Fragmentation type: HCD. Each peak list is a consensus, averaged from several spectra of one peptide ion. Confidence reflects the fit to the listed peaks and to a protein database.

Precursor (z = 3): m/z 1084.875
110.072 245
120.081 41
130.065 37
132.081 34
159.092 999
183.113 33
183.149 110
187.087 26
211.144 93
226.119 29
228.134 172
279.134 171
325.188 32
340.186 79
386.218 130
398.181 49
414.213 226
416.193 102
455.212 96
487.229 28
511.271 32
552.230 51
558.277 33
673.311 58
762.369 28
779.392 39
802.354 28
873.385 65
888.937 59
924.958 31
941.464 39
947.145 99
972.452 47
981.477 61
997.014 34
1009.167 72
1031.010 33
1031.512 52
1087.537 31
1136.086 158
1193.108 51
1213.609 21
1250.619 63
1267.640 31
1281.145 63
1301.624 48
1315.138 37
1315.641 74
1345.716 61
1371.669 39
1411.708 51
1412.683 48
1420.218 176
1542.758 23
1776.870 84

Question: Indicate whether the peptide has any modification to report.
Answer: Nope.

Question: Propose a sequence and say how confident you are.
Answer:
* AGVWPLEDNPLVNAPHIQSELVAEWAHPY 0.99

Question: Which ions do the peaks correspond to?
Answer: 110.072 imm. H | 159.092 imm. W | 183.149 internal PL-28 | 211.144 internal PL | 228.134 b3 | 279.134 y2 | 325.188 internal NPL | 340.186 internal PLE | 386.218 a4 | 398.181 y3-18 | 414.213 b4 | 416.193 y3 | 455.212 internal PLED | 487.229 y4 | 511.271 b5 | 673.311 y5 | 802.354 y6 | 873.385 y7 | 888.937 y15^2 | 972.452 y8 | 981.477 y17^2 | 1009.167 y26^3 | 1031.010 y18^2 | 1031.512 y18^2 M+1 | 1136.086 y20^2 | 1193.108 y21^2 | 1250.619 y22^2 | 1301.624 y11 | 1315.138 y23^2 | 1315.641 y23^2 M+1 | 1371.669 y24^2 | 1420.218 y25^2 | 1542.758 y13 | 1776.870 y15